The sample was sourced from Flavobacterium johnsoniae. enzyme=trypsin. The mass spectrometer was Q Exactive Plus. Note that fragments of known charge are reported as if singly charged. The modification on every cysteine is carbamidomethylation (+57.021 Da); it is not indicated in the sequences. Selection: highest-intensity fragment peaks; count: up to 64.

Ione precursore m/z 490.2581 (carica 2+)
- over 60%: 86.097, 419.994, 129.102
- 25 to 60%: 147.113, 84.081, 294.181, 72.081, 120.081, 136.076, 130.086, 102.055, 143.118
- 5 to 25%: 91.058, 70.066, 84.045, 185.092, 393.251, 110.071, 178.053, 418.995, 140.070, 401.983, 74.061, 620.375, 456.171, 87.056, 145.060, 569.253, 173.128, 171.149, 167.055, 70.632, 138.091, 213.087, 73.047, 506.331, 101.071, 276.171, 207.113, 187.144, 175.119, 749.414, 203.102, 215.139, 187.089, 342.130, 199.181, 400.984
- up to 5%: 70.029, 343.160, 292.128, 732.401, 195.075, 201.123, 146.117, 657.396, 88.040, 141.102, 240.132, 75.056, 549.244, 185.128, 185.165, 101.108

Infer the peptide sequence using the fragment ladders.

Precursor at m/z 490.2581 and 2+, hence neutral mass 978.502 Da.

Series: y; read from: C-terminus; start: water plus a proton (19.018):
y1 147.113: +128.095 = K
y2 294.181: +147.068 = F
y3 393.251: +99.070 = V
y4 506.331: +113.080 = L/I
y5 620.375: +114.044 = N
y6 749.414: +129.039 = E
Interval from the last y ion to the full peptide (MH+): 230.09 = possibly E + T, or M + V

That gives <gap 230.09>ENLVFK; these steps do not settle the rest. Read L as L or I.

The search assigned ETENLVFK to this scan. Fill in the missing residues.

ET weighs 230.090, for the gap of 230.09.
Peptide mass: 978.502 Da (calculated).

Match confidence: 0.99
Marked peaks:
- imm. V, 72.08
- imm. T, 74.06
- imm. E-H2O, 84.05
- imm. K-NH3, 84.08
- imm. L/I, 86.10
- imm. N, 87.06
- imm. K, 101.11
- a1, 102.06
- imm. F, 120.08
- y1-H2O, 129.10
- y1-NH3, 130.09
- y1, 147.11
- a2, 203.10
- b2-H2O, 213.09
- y2-H2O, 276.17
- y2, 294.18
- b3-H2O, 342.13
- y3, 393.25
- b4-H2O, 456.17
- y4, 506.33
- b5-H2O, 569.25
- y5, 620.38
- y6, 749.41